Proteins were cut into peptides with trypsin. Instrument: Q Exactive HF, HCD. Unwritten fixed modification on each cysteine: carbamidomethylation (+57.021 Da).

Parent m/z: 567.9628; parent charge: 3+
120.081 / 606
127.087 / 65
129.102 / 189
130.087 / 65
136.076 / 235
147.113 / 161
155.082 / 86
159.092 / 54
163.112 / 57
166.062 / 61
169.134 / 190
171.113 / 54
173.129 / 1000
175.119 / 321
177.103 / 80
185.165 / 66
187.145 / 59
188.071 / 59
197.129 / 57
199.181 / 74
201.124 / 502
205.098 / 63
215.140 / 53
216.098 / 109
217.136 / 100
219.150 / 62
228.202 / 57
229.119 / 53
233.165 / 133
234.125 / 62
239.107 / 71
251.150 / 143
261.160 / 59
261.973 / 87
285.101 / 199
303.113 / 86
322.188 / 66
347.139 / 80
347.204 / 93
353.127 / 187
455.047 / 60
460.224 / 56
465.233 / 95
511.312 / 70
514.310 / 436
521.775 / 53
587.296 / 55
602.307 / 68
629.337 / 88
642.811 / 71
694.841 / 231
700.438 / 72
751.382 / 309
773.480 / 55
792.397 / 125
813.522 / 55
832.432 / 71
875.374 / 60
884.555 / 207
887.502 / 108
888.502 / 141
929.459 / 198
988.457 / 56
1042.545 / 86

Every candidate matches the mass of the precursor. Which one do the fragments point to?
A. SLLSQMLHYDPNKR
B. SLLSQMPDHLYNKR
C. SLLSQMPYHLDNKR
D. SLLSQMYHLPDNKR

It is A, SLLSQMLHYDPNKR. Matched fragment ions of the b and y series: 12 for A, 8 for B, 7 for C and 8 for D.

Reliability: 99%
Ions assigned:
136.076 → imm. Y
173.129 → a2
175.119 → y1
201.124 → b2
216.098 → internal-SQ
251.150 → internal-LH
347.139 → internal-SQM
460.224 → internal-LSQM
465.233 → y7^2
514.310 → y4
521.775 → y8^2
587.296 → y9^2
629.337 → y5
642.811 → y10-17^2
694.841 → y11^2
751.382 → y12^2
792.397 → y6
929.459 → y7
1042.545 → y8